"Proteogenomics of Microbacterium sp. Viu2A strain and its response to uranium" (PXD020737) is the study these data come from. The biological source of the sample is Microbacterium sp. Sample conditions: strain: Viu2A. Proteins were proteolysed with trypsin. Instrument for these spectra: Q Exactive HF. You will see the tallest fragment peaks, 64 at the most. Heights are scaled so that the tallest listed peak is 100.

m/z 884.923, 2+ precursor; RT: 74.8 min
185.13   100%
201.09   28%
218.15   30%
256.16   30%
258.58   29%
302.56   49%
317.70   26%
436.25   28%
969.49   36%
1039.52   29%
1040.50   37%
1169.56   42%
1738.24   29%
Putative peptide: IAAETDEAGEQAFAFAK
Estimated confidence: 0.90
Also possible: n/a
Modified residues: none
Monoisotopic mass: 1767.8315 Da
Cleavages seen: 5 of 16
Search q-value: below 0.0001
Precursor neutral mass: 1767.831 Da
Annotation:
185.13  b2
201.09  int(AE)
218.15  y2
256.16  b3
436.25  y4
1039.52  y10